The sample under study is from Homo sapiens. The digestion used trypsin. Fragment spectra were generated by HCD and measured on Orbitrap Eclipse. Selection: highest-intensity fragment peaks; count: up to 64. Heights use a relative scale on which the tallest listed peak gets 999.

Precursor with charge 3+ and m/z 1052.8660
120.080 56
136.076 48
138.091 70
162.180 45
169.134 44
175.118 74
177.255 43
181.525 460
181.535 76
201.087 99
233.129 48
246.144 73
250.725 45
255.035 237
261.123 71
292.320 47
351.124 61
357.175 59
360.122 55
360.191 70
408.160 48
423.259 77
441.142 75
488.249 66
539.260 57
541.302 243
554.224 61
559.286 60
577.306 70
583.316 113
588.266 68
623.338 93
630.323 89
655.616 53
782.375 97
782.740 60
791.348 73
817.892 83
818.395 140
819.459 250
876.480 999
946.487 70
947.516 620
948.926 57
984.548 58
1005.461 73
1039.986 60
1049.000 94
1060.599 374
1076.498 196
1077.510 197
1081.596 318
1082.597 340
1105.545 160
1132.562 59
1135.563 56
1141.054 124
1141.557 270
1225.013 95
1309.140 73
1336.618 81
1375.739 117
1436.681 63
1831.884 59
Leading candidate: GYADSPSKAGAAPYVQAFDSLLAGPVAEYLK [good, 90%]
Modified residues: none
Monoisotopic mass: 3155.5815 Da
Error: -1.7 ppm
Explained intensity: 56%
From protein: Adenylyl cyclase-associated protein 1 (CAP1, Q01518)
Organism: Homo sapiens
Neutral mass: 3155.576 Da
Order not fixed by the main ion series: G1-A11, P13-Y14, V15-Q16, D19-L21, P25-V26, A27-E28, Y29-K31
Peak labels:
| m/z | ion |
|---|---|
| 120.08 | immonium F |
| 136.08 | immonium Y |
| 201.09 | internal AE |
| 233.13 | internal PY-28 |
| 261.12 | internal PY |
| 360.19 | internal PYV |
| 423.26 | y3 |
| 488.25 | internal PYVQ |
| 559.29 | internal PYVQA |
| 623.34 | y5 |
| 782.38 | b16^2 |
| 817.89 | b17^2 |
| 818.40 | b17^2 iso1 |
| 819.46 | y7 |
| 876.48 | y8 |
| 947.52 | y9 |
| 1005.46 | b11 |
| 1039.99 | b21-18^2 |
| 1049.00 | b21^2 |
| 1060.60 | y10 |
| 1076.50 | b12 |
| 1077.51 | b12 iso1 |
| 1105.55 | b22^2 |
| 1141.05 | b23^2 |
| 1141.56 | b23^2 iso1 |
| 1336.62 | b14 |
| 1375.74 | y13 |